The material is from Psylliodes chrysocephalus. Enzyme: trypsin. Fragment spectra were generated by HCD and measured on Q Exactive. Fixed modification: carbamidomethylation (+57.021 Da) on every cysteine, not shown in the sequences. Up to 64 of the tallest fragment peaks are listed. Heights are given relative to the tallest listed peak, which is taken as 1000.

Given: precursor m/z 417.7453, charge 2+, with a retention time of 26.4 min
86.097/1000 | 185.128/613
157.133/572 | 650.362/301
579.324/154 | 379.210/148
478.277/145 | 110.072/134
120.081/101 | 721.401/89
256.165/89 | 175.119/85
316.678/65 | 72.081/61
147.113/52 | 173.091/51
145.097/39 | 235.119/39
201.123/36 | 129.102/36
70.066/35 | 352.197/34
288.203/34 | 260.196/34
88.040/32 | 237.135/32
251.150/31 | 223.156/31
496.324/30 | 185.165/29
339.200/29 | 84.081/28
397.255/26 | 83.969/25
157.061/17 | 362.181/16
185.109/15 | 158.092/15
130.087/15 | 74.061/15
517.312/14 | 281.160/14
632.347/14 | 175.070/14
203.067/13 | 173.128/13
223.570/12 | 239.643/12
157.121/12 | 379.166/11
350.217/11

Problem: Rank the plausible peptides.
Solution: LAATVGFR, 0.99

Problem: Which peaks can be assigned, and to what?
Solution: [(175.119, "y(1)"), (379.210, "y(3)"), (478.277, "y(4)"), (239.643, "y(4)++"), (579.324, "y(5)"), (650.362, "y(6)"), (721.401, "y(7)"), (185.128, "b(2)"), (256.165, "b(3)"), (158.092, "y(1)-NH3"), (362.181, "y(3)-NH3"), (281.160, "y(5)-H2O++"), (632.347, "y(6)-H2O"), (316.678, "y(6)-H2O++"), (352.197, "y(7)-H2O++"), (339.200, "b(4)-H2O"), (157.133, "a(2)"), (145.097, "int AT-CO"), (173.091, "int AT"), (173.128, "int TV-CO"), (201.123, "int TV"), (72.081, "immonium V"), (74.061, "immonium T"), (86.097, "immonium L/I"), (120.081, "immonium F")]